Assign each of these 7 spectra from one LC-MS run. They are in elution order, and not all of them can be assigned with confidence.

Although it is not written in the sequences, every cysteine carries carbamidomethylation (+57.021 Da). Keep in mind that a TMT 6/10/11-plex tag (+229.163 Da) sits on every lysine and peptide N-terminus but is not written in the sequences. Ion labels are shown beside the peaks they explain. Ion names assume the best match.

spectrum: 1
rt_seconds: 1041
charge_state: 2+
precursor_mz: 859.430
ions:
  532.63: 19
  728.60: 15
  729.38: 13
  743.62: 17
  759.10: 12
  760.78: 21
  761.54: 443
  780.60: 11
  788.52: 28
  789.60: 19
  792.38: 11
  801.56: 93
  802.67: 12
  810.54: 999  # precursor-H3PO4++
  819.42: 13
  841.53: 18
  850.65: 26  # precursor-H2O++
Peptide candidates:
* SQS(+79.97)TSEQEKR (prob. 20%)
* S(+79.97)QSTSEQEKR (prob. 15%)
* SQSTS(+79.97)EQEKR (prob. 15%)
* SQST(+79.97)SEQEKR (prob. 10%)
* something unlisted (prob. 40%)
Positional isomers that this scan does not fully resolve.

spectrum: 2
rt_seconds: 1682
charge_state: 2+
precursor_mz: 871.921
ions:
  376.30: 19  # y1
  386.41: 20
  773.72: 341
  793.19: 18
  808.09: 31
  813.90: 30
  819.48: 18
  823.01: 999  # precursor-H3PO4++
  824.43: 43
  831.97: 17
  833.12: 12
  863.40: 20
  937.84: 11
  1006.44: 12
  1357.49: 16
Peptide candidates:
* RPSS(+79.97)GGEEEEK (prob. 50%)
* RPS(+79.97)SGGEEEEK (prob. 40%)
Positional isomers that this scan does not fully resolve.

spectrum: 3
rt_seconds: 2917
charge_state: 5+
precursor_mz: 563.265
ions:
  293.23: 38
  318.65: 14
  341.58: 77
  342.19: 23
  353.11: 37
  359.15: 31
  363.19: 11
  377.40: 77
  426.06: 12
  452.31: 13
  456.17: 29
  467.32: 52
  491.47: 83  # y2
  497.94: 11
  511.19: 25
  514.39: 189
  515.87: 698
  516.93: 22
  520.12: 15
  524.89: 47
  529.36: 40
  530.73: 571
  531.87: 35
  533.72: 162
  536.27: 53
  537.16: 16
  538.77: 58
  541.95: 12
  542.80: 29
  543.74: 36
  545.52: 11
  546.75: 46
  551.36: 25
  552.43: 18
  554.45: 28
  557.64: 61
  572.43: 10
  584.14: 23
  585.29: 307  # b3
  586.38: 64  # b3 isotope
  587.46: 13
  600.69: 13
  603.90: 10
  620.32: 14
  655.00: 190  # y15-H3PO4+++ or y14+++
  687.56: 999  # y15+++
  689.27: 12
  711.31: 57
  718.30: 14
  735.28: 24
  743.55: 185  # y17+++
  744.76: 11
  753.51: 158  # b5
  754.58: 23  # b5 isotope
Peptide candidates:
* EPEPAPPYHS(+79.97)PEDSRDHADK (prob. 70%)
* EPEPAPPY(+79.97)HSPEDSRDHADK (prob. 20%)
* EPEPAPPYHSPEDS(+79.97)RDHADK (prob. 5%)
Positional isomers that this scan does not fully resolve.

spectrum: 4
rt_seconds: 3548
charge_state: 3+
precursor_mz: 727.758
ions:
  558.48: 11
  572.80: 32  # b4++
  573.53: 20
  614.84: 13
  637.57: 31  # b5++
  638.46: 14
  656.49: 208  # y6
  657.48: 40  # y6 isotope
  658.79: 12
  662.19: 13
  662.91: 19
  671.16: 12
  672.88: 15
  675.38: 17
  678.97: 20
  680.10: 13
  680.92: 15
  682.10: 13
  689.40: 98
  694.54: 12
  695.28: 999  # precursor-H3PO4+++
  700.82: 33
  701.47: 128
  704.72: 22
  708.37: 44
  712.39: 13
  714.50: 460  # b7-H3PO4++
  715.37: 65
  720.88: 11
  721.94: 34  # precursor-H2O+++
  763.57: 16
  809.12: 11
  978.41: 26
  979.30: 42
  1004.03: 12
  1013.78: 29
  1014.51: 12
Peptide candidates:
* KKAEEAT(+79.97)PVTALR (prob. 90%)
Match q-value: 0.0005

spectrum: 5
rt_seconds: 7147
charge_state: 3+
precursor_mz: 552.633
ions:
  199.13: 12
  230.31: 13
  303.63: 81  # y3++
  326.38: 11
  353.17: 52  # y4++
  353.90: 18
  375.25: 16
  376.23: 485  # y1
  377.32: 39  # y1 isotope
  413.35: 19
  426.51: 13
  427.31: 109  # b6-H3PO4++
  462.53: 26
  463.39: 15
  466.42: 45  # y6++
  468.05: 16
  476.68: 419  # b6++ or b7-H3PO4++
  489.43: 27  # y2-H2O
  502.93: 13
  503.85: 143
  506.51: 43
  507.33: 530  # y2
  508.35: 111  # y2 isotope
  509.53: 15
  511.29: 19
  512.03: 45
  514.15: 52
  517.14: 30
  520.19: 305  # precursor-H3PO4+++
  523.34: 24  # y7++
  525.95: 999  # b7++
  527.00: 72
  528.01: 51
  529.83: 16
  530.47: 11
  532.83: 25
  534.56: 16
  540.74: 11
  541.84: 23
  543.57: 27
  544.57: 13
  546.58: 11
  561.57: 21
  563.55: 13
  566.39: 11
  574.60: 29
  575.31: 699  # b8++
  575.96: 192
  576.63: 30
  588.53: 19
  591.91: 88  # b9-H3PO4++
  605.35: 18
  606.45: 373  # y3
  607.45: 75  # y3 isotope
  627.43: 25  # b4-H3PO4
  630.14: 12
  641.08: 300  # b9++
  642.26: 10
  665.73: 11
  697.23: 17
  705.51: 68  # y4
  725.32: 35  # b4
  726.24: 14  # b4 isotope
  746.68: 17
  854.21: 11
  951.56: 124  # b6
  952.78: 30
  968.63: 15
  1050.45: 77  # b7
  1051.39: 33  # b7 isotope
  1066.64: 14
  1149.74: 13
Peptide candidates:
* TIS(+79.97)NPEVVMK (prob. 65%)
* T(+79.97)ISNPEVVMK (prob. 35%)
Positional isomers that this scan does not fully resolve.

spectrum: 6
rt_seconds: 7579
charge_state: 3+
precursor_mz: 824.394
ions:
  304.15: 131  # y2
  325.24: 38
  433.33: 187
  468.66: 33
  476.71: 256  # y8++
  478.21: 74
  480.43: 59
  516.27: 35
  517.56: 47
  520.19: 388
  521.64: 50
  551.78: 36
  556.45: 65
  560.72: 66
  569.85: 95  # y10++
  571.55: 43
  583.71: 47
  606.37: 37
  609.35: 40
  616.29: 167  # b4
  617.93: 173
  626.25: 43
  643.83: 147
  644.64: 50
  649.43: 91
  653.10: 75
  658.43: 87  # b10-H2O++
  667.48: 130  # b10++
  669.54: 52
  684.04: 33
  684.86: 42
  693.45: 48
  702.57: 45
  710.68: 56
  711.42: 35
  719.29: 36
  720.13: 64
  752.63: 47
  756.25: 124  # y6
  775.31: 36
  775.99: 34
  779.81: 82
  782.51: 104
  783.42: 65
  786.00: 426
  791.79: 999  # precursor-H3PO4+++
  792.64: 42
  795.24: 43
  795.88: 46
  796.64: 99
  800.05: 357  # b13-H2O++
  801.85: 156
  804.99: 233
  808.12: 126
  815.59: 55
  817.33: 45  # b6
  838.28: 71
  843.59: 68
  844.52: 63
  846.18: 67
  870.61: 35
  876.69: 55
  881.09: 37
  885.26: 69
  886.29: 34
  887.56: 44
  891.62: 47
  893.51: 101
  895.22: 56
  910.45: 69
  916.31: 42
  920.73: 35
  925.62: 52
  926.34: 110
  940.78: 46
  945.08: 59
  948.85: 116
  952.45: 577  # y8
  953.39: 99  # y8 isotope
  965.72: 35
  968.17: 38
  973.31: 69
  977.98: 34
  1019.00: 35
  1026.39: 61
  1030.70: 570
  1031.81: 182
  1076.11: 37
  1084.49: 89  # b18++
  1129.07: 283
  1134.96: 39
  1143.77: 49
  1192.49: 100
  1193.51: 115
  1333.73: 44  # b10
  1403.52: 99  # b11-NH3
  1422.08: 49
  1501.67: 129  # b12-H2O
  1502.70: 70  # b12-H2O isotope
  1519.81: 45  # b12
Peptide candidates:
* SSIVSNSS(+79.97)FDSVPVSLHDER (prob. 50%)
* SSIVS(+79.97)NSSFDSVPVSLHDER (prob. 25%)
* SSIVSNS(+79.97)SFDSVPVSLHDER (prob. 15%)
* SSIVSNSSFDS(+79.97)VPVSLHDER (prob. 5%)
Positional isomers that this scan does not fully resolve.

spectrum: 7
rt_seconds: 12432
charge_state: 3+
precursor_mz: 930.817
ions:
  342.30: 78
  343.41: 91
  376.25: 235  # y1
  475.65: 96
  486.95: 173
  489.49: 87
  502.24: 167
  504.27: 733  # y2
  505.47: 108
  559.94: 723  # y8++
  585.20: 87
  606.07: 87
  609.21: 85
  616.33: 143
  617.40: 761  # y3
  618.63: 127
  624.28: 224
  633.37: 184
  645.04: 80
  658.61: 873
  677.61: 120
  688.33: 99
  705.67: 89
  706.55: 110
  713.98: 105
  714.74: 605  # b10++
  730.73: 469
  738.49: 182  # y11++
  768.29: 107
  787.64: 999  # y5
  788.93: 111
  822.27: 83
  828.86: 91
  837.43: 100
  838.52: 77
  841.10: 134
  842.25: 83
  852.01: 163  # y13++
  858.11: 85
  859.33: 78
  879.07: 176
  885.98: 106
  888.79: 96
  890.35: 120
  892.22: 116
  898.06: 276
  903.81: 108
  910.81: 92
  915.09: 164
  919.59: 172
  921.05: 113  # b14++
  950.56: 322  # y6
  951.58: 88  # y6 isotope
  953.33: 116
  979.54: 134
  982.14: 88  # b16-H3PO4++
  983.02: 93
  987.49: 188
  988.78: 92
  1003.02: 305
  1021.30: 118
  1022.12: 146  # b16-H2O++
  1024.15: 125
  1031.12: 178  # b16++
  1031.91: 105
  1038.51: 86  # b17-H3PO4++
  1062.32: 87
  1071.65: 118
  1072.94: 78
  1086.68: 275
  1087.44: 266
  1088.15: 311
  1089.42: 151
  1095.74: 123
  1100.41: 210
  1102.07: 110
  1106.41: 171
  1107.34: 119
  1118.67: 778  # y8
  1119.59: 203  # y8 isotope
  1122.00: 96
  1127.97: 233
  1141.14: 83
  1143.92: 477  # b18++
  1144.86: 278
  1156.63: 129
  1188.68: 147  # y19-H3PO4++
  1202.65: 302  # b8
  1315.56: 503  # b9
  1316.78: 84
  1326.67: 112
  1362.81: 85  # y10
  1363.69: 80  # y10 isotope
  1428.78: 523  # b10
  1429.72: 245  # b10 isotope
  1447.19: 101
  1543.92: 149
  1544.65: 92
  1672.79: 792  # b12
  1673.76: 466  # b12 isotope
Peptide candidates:
* SLSQS(+79.97)FENLLDEPAYGLIQK (prob. 60%)
* SLS(+79.97)QSFENLLDEPAYGLIQK (prob. 30%)
* S(+79.97)LSQSFENLLDEPAYGLIQK (prob. 5%)
Positional isomers that this scan does not fully resolve.

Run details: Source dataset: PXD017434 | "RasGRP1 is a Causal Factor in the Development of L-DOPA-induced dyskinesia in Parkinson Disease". This one is from Mus musculus. Experimental condition: material: striatum; treatment: L-DOPA; extract: phosphopeptide enrichment (Fe-NTA). The digest was prepared with trypsin. Setup: Orbitrap Fusion, CID. MS2 resolution: low (0.5 m/z tolerance).